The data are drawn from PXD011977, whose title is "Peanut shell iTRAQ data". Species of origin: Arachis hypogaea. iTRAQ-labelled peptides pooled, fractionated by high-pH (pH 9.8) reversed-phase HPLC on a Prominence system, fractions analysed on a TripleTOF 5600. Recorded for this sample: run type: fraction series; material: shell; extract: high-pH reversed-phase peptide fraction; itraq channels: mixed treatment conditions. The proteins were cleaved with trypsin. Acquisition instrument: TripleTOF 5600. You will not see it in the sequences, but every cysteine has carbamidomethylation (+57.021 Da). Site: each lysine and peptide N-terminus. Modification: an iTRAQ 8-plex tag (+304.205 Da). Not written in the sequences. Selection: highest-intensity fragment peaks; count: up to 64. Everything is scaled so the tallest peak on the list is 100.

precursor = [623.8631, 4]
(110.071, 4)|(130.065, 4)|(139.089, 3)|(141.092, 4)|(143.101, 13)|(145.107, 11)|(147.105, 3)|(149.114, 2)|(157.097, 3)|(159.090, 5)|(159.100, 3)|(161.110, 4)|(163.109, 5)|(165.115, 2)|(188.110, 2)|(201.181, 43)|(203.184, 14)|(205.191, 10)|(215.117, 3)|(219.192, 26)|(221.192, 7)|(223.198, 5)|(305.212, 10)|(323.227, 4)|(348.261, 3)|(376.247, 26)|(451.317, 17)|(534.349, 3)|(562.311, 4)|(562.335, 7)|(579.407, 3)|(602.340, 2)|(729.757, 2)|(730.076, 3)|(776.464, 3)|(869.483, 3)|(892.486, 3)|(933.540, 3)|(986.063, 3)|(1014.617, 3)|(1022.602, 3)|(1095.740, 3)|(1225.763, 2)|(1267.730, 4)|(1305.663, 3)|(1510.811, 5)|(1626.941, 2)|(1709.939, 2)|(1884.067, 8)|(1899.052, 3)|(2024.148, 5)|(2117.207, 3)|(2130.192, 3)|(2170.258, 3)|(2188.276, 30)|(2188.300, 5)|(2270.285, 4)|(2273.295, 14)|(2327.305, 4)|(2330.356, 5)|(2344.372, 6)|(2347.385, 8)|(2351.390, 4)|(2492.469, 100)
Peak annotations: y1 = 451.317, y5 = 1225.763, y10 = 2117.207, b1 = 376.247, b2 = 562.335, b6 = 1267.730, b8 = 1510.811, b10-H2O = 2024.148, a1 = 348.261, p = 2492.469, W immonium = 159.090, whole tag = 305.212
Sequence: AWSGKEENVKK, probability 0.99
Molecular formula: C84[13C]28H186N28[15N]4O30; Calculated monoisotopic mass: 2491.4833 Da; Precursor mass error: -24.1 ppm; Share of listed intensity explained: 37%; Bonds covered: 5 of 10; Observed mass: 2491.423 Da; Order not fixed by the main ion series: S3-E6, E7-N8, V9-K10